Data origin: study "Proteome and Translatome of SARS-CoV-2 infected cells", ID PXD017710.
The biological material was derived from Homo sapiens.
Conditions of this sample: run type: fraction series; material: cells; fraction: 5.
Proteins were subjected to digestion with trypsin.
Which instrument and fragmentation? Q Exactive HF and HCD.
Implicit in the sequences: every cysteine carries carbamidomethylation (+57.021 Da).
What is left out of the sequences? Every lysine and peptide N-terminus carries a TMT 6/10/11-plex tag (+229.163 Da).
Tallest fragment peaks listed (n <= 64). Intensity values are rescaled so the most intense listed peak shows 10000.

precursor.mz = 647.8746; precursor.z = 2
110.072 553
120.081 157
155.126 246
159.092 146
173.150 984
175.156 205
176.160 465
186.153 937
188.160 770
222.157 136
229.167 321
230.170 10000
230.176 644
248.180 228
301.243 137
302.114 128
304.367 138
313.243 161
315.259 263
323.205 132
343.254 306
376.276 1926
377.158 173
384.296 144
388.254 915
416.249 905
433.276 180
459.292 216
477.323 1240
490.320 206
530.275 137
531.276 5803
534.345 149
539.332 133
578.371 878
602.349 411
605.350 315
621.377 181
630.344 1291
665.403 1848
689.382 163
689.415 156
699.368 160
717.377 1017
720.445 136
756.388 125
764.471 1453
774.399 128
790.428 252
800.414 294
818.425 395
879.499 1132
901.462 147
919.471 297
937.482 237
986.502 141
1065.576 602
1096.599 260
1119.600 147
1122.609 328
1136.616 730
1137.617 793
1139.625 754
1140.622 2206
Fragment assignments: y1 +K (376.28), y2 +T (477.32), y3 +T (578.37), y4 +S (665.40), y5 +V (764.47), y6 +D (879.50), b1 +W (416.25), b2 +D (531.28), b3 +V (630.34), b4 +S (717.38), b5 +T (818.43), b6 +T (919.47), b4-H2O (699.37), b5-H2O (800.41), b6-H2O (901.46), a1 (388.25), a3 (602.35), a4 (689.38), a5 (790.43), immonium W (159.09), intact tag (230.17)
Top hit: WDVSTTK (prob. 99%)
Modified residues: only the fixed ones; Calculated monoisotopic mass: 1293.7334 Da; Error: +0.9 ppm; Intensity explained: 66%; Bond coverage: 6 of 6; Residues the ladder does not order: none